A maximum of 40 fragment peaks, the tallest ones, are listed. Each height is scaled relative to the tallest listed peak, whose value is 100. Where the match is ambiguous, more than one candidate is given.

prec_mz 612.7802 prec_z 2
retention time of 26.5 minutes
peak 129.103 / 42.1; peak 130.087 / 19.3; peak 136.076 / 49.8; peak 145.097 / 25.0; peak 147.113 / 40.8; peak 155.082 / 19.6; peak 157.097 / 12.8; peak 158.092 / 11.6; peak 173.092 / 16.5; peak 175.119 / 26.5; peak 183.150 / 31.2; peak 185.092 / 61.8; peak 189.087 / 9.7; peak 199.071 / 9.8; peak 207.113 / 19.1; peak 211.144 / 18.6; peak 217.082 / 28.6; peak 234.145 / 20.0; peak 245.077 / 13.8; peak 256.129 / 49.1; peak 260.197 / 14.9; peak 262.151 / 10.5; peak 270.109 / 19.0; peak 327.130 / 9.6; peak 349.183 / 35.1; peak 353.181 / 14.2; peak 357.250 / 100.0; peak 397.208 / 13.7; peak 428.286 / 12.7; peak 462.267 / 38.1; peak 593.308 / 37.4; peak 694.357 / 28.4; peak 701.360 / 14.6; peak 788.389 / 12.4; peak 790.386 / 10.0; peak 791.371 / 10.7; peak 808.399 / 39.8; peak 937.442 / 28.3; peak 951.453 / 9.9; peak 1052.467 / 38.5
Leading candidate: ATDENTMLSSR (prob. 99%)
Modifications: none
Calculated mass: 1223.5452 Da
Precursor mass error: +0.5 ppm
Intensity explained: 39%
Backbone bonds with an ion: 9 of 10
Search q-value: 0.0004
Protein match: Mucin-2 (Muc5b, E9Q5I3)
Organism: Mus musculus
Order taken from the database: A1-T2
Interpreted peaks: 145.10 is a2+ | 155.08 is b2-H2O+ | 158.09 is y1-NH3+ | 173.09 is b2+ | 175.12 is y1+ | 262.15 is y2+ | 270.11 is b3-H2O+ | 349.18 is y3+ | 462.27 is y4+ | 593.31 is y5+ | 694.36 is y6+ | 790.39 is y7-H2O+ | 791.37 is y7-NH3+ | 808.40 is y7+ | 937.44 is y8+ | 1052.47 is y9+

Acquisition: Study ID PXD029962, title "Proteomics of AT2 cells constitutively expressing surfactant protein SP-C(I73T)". Sample species: Mus musculus. Conditions of this sample: strain: C57BL/6J; material: isolated lung alveolar type 2 cells; genotype: wild type (WT/CreERT). The proteins were cleaved with trypsin. MS instrument: Q Exactive HF | fragmentation: HCD.